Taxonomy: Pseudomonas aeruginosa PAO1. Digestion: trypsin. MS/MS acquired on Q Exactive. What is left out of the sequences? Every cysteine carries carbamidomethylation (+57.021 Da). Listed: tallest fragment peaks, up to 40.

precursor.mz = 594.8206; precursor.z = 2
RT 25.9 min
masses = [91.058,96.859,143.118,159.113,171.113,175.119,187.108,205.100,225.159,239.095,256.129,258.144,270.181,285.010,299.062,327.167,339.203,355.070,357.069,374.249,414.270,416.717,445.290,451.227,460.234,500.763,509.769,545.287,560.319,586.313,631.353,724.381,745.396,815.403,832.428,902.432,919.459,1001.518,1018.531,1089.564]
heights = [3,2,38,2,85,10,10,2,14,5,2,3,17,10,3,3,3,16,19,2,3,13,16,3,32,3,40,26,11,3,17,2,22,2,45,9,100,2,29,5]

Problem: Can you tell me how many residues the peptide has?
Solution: A total of 12 residues.

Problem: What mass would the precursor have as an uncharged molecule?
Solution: The expression (m/z − 1.00728) × 2 evaluates to 1187.627 Da.

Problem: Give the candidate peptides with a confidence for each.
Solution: VAVSSNADAAKR, 0.99

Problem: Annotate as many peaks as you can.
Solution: a2 (143.118) | int. VS-CO (159.113) | b2 (171.113) | y1 (175.119) | int. VS (187.108) | int. AVS (258.144) | b3 (270.181) | b4-H2O (339.203) | y3 (374.249) | y8^2 (416.717) | y4 (445.290) | y9-H2O^2 (451.227) | y9^2 (460.234) | y10-H2O^2 (500.763) | y10^2 (509.769) | y11^2 (545.287) | y5 (560.319) | p-NH3^2 (586.313) | y6 (631.353) | y7 (745.396) | y8 (832.428) | y9-NH3 (902.432) | y9 (919.459) | y10 (1018.531) | y11 (1089.564)

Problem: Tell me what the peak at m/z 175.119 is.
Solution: m/z: 175.119 | Ion: y1 | Description: the last residue (R), charge 1+

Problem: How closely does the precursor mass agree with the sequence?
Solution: That is an error of +0.7 ppm, since the calculated m/z is 594.8202.